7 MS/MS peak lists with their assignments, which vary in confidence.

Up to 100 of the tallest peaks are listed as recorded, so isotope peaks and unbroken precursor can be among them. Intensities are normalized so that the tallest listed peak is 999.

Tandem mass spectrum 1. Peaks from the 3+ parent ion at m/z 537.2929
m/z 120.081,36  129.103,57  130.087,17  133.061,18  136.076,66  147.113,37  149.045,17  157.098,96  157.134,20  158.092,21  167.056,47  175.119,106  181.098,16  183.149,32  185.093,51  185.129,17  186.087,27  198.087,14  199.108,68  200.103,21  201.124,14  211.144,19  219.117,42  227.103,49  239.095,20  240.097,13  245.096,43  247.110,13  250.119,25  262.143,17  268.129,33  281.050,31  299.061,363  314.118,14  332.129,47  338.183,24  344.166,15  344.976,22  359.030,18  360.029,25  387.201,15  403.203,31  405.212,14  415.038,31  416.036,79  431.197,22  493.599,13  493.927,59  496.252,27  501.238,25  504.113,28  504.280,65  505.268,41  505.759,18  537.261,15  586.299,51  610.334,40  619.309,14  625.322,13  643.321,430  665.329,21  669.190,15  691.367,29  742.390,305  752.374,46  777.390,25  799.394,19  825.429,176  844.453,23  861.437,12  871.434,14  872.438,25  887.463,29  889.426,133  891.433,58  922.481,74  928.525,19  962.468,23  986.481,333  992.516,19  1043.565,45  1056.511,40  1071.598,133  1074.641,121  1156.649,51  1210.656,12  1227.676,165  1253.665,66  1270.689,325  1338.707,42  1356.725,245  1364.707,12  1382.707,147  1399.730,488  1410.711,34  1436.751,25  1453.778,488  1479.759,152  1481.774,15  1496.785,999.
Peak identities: 175.119 y(1) | 405.212 y(3) | 504.280 y(4) | 619.309 y(5) | 887.463 y(7) | 1043.565 y(8) | 1156.649 y(9) | 1270.689 y(10) | 1399.730 y(11) | 1496.785 y(12) | 211.144 b(2) | 158.092 y(1)-NH3 | 387.201 y(3)-H2O | 1253.665 y(10)-NH3 | 1382.707 y(11)-NH3 | 691.367 y(11)-H2O++ | 1479.759 y(12)-NH3 | 183.149 a(2) | 610.334 int PENLR
Top candidate: LPENLRPK[+43.0058]DVTER (moderate)

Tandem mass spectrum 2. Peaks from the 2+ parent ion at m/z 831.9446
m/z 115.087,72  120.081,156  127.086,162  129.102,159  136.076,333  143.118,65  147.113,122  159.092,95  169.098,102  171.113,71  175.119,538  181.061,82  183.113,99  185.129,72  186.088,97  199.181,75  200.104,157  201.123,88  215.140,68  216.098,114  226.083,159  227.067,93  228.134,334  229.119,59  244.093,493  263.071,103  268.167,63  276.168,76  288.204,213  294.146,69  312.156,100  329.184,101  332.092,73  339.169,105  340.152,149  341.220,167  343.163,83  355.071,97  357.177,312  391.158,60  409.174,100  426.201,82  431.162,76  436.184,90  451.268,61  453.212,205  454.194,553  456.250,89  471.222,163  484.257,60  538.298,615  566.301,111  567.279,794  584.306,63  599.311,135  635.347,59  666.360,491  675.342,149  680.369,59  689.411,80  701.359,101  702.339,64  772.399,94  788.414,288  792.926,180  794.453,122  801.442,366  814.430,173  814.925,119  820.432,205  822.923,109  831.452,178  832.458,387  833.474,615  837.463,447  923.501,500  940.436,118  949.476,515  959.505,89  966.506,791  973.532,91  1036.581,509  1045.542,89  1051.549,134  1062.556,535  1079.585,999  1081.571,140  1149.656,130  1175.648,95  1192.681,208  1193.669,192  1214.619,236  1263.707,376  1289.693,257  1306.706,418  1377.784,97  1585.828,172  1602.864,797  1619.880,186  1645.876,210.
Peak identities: 175.119 y(1) | 288.204 y(2) | 451.268 y(3) | 538.298 y(4) | 666.360 y(5) | 837.463 y(6) | 966.506 y(7) | 1079.585 y(8) | 1192.681 y(9) | 1306.706 y(10) | 244.093 b(2) | 357.177 b(3) | 471.222 b(4) | 584.306 b(5) | 820.432 y(6)-NH3 | 949.476 y(7)-NH3 | 1062.556 y(8)-NH3 | 1175.648 y(9)-NH3 | 1289.693 y(10)-NH3 | 226.083 b(2)-H2O | 227.067 b(2)-NH3 | 339.169 b(3)-H2O | 340.152 b(3)-NH3 | 453.212 b(4)-H2O | 454.194 b(4)-NH3 | 566.301 b(5)-H2O | 567.279 b(5)-NH3 | 680.369 b(6)-NH3 | 216.098 a(2) | 329.184 a(3) | 201.123 int DL-CO | 228.134 int LN | 229.119 int DL | 341.220 int LNL | 343.163 int DLN | 456.250 int DLNL | 136.076 immonium Y
Top candidate: QDLNLLEK[+43.0058]QSYLR (high)
Modified residues: carbamylation on K8

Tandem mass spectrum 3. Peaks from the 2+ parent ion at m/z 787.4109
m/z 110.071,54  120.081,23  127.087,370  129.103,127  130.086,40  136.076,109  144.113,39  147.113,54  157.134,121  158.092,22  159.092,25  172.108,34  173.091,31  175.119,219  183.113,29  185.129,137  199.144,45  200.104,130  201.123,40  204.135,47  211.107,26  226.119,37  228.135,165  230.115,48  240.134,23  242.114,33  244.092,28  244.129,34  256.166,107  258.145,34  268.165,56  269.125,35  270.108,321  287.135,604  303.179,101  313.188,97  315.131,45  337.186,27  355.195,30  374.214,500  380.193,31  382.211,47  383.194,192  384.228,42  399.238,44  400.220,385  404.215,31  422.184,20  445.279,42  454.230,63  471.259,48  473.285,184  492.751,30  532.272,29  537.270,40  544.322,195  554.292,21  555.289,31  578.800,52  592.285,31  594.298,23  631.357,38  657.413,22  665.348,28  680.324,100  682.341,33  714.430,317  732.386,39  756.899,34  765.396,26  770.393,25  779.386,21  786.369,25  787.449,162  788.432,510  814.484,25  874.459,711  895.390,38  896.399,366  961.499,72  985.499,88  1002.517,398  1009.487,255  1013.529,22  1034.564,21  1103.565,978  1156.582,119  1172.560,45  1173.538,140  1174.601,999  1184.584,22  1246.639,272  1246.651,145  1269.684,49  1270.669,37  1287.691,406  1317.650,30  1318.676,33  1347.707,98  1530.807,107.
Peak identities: 147.113 y(1) | 204.135 y(2) | 404.215 y(4) | 532.272 y(5) | 732.386 y(7) | 961.499 y(9) | 1246.639 y(12) | 1317.650 y(13) | 185.129 b(2) | 256.166 b(3) | 384.228 b(5) | 129.103 y(1)-H2O | 130.086 y(1)-NH3 | 1172.560 y(11)-NH3 | 157.134 a(2)
Top candidate: AIAAGDLTQTVQAEGK with an M+1 precursor (low)

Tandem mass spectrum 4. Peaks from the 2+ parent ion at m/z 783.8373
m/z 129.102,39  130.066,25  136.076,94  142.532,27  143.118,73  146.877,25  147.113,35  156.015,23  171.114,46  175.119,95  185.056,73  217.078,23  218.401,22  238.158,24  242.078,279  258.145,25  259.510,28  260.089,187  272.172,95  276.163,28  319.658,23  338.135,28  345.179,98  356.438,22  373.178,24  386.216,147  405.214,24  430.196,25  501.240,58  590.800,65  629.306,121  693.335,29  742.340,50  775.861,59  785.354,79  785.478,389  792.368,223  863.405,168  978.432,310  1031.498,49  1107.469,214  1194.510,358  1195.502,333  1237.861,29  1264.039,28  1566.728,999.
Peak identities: 175.119 y(1) | 272.172 y(2) | 386.216 y(3) | 501.240 y(4) | 629.306 y(5) | 792.368 y(6) | 863.405 y(7) | 978.432 y(8) | 1107.469 y(9) | 1194.510 y(10) | 260.089 b(3) | 373.178 b(4) | 185.056 b(2)-H2O | 242.078 b(3)-H2O | 345.179 a(4) | 143.118 int GL-CO | 171.114 int GL | 258.145 int SGL | 136.076 immonium Y
Top candidate: DSGLSEDAYQN[+0.9840]NPR (very high)
Modified residues: deamidation on N11

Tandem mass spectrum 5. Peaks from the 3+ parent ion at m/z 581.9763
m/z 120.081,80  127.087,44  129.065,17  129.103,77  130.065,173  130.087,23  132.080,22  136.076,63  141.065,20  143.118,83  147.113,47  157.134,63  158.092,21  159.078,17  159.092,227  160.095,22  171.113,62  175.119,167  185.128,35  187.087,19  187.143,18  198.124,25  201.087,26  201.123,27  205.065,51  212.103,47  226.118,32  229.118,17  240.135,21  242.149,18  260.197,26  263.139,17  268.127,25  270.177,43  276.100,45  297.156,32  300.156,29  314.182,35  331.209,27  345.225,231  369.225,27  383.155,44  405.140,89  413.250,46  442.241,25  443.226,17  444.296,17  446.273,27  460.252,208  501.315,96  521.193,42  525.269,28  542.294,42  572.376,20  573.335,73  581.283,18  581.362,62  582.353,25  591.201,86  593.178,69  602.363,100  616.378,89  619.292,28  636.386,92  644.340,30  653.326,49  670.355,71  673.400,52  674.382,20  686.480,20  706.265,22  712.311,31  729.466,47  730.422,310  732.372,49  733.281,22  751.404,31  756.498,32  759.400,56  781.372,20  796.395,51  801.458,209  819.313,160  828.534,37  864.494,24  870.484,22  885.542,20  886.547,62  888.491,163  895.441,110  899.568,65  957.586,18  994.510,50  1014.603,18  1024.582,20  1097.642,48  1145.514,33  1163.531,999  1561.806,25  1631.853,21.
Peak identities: 175.119 y(1) | 331.209 y(3) | 444.296 y(4) | 501.315 y(5) | 602.363 y(6) | 673.400 y(7) | 730.422 y(8) | 801.458 y(9) | 888.491 y(10) | 314.182 b(3) | 413.250 b(4) | 542.294 b(5) | 670.355 b(6) | 158.092 y(1)-NH3 | 870.484 y(10)-H2O | 226.118 b(2)-NH3 | 297.156 b(3)-NH3 | 198.124 b(4)-H2O++ | 525.269 b(5)-NH3 | 263.139 b(5)-NH3++ | 653.326 b(6)-NH3 | 242.149 int AAV | 300.156 int AVE | 159.092 immonium W | 160.095 immonium W 13C
Top candidate: K[+43.0058]AAVEQWSAGATGLGVR (low); [+43.0058]-KAAVEQWSAGATGLGVR (very low)
Localization is not certain.

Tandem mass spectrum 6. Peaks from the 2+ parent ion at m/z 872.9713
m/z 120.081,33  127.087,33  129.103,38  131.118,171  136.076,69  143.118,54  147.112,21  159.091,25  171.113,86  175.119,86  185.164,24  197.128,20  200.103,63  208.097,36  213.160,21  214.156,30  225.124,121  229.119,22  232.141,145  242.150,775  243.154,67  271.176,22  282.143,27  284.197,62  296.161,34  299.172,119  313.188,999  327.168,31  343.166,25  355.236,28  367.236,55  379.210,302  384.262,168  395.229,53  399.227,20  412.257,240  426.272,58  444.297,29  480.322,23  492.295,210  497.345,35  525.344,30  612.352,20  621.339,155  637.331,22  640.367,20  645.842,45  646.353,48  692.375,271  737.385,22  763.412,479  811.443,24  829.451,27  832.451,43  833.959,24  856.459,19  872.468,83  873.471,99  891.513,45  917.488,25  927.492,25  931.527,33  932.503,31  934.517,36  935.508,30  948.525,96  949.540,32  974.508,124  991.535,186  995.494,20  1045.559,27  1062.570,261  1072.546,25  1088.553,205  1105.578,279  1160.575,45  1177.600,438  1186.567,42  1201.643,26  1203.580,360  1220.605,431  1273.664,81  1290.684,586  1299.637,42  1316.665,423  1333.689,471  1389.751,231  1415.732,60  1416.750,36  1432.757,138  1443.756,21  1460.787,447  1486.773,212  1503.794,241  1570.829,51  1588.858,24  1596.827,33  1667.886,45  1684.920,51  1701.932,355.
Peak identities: 175.119 y(1) | 232.141 y(2) | 379.210 y(3) | 492.295 y(4) | 621.339 y(5) | 692.375 y(6) | 763.412 y(7) | 934.517 y(8) | 991.535 y(9) | 1105.578 y(10) | 1220.605 y(11) | 1333.689 y(12) | 1432.757 y(13) | 1503.794 y(14) | 242.150 b(2) | 313.188 b(3) | 412.257 b(4) | 525.344 b(5) | 640.367 b(6) | 1570.829 b(15) | 917.488 y(8)-NH3 | 974.508 y(9)-NH3 | 1088.553 y(10)-NH3 | 1203.580 y(11)-NH3 | 1316.665 y(12)-NH3 | 1415.732 y(13)-NH3 | 1486.773 y(14)-NH3 | 225.124 b(2)-NH3 | 296.161 b(3)-NH3 | 395.229 b(4)-NH3 | 737.385 b(7)-NH3 | 214.156 a(2) | 384.262 a(4) | 497.345 a(5) | 143.118 int AV-CO | 171.113 int AV | 185.164 int VL-CO | 200.103 int QA | 213.160 int VL | 229.119 int LD | 284.197 int AVL | 299.172 int QAV | 399.227 int AVLD | 120.081 immonium F | 243.154 b(2) 13C
Top candidate: LQAVLDNGK[+43.0058]AAEIFGR (high)
Modified residues: carbamylation on K9

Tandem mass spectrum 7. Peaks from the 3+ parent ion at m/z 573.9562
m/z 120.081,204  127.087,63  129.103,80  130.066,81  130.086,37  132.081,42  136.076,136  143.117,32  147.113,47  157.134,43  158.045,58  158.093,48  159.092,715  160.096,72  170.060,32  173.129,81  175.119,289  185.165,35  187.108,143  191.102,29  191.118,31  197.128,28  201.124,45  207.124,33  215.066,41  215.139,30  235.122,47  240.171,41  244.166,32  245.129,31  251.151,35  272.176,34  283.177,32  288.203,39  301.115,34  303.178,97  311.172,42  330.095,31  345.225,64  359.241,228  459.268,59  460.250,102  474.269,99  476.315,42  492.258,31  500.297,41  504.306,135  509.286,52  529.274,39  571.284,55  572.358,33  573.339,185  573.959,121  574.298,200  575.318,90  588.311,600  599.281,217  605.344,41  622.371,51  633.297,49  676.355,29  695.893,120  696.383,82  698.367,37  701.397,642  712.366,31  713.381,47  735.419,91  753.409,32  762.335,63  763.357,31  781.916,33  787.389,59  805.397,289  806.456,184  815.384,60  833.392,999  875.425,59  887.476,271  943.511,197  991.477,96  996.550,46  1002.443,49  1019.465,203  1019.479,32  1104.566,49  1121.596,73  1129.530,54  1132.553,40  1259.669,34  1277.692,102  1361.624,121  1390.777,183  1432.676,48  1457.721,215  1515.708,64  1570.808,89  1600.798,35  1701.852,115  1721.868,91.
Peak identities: 175.119 y(1) | 288.203 y(2) | 359.241 y(3) | 474.269 y(4) | 588.311 y(5) | 701.397 y(6) | 887.476 y(7) | 1121.596 y(9) | 1277.692 y(10) | 1390.777 y(11) | 695.893 y(11)++ | 753.409 y(12)++ | 781.916 y(13)++ | 158.045 b(1) | 215.066 b(2) | 330.095 b(3) | 599.281 b(5) | 833.392 b(7) | 1019.465 b(8) | 1132.553 b(9) | 1361.624 b(11) | 1432.676 b(12) | 158.093 y(1)-NH3 | 571.284 y(5)-NH3 | 1104.566 y(9)-NH3 | 1259.669 y(10)-H2O | 815.384 b(7)-H2O | 1002.443 b(8)-NH3 | 805.397 a(7) | 991.477 a(8) | 573.959 prec+++ | 207.124 int PH-CO | 235.122 int PH | 301.115 int NDA | 504.306 int LRPH | 763.357 int PHWLND | 159.092 immonium W | 160.096 immonium W 13C | 574.298 prec+++ 13C
Top candidate: [+27.9949]-EGDLRPHWLNDALR (high)
Modified residues: formylation on the N-terminus

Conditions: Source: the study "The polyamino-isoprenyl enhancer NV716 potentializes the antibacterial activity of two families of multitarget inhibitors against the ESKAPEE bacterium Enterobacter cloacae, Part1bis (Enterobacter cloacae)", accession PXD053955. Sample organism: Enterobacter cloacae. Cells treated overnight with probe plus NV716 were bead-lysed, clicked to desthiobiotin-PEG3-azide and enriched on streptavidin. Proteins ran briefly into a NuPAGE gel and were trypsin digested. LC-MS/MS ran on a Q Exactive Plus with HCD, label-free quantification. Cleaved with trypsin. The measurements were made on Q Exactive Plus. Multiply charged fragments may be listed at their singly charged m/z, since the data were charge-deconvoluted.